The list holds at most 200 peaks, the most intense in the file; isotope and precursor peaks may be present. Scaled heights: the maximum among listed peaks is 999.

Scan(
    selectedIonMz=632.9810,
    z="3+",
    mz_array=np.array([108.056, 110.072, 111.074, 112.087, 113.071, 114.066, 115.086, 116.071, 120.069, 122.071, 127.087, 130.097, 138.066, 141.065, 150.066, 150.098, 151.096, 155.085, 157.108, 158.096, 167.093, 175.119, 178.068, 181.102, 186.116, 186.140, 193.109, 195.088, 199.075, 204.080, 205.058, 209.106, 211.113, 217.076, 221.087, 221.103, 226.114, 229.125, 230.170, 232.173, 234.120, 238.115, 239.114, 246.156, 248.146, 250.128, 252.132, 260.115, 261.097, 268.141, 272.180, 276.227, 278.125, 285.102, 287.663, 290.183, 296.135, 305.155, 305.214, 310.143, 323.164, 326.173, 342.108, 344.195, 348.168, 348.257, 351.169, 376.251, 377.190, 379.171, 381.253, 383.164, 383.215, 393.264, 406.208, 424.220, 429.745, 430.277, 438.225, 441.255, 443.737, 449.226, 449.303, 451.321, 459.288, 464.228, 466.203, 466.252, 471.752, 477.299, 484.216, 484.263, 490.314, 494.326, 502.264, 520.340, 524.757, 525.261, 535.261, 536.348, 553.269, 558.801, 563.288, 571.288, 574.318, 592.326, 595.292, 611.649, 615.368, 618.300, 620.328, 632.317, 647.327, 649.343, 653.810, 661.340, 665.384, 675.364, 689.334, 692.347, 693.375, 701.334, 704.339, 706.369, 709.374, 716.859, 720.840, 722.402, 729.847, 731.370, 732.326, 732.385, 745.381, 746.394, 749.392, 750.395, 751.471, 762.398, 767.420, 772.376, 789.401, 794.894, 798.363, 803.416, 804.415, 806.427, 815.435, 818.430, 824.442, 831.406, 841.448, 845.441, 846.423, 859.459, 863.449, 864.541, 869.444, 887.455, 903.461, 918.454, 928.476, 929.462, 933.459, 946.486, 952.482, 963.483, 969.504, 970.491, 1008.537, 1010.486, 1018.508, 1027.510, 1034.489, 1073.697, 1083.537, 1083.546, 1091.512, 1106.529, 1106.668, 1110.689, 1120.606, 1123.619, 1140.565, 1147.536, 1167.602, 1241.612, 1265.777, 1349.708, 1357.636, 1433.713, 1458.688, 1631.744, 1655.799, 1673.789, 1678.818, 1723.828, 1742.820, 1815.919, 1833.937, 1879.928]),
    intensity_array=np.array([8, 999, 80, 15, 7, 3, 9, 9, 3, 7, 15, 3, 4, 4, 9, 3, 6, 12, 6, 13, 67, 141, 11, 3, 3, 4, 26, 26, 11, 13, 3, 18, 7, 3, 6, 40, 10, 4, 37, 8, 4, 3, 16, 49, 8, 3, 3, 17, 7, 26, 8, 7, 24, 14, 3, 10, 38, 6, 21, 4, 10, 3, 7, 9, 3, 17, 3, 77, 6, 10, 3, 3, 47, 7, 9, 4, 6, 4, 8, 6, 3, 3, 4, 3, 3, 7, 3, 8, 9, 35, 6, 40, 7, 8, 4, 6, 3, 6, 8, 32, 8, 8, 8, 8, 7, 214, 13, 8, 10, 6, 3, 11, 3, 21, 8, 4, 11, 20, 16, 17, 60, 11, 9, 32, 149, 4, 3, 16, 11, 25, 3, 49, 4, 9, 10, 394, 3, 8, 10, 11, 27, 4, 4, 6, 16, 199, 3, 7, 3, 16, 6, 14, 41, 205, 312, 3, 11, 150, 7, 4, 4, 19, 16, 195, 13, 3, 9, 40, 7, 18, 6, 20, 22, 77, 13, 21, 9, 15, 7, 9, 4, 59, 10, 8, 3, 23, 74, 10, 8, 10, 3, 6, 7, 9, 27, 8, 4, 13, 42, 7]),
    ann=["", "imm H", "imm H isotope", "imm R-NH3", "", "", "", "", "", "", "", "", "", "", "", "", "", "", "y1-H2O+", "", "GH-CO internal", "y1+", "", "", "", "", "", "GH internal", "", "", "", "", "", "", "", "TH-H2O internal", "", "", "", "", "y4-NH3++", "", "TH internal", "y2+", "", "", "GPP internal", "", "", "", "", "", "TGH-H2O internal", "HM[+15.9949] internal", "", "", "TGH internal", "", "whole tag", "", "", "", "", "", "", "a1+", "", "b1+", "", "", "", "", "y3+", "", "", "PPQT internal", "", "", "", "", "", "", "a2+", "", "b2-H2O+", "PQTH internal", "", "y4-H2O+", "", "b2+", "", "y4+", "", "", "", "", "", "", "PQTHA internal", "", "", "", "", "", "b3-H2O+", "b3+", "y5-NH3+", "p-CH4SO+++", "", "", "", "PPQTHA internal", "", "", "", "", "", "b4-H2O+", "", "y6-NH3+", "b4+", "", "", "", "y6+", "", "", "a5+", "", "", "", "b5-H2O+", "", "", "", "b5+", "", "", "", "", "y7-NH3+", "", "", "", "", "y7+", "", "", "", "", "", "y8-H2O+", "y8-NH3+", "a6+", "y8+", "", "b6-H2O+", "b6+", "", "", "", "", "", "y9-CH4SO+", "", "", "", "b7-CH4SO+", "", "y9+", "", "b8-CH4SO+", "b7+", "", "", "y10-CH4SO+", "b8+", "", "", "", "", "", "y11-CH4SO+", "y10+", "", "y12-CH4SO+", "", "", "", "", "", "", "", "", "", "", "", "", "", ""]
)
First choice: [+304.2071]-ATDTGHM[+15.9949]GPPQTHAR, 0.99
Modifications: a TMTpro tag on the N-terminus and oxidation on M7 | Formula: C72[13C]7H126N24[15N]2O26S | Theoretical neutral mass: 1895.9233 Da | Bonds covered: 13 of 14

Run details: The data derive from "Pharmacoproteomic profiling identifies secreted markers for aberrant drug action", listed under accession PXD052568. Organism: Homo sapiens. Sample conditions: strain: HepaRG. Peptides were produced with trypsin as the protease.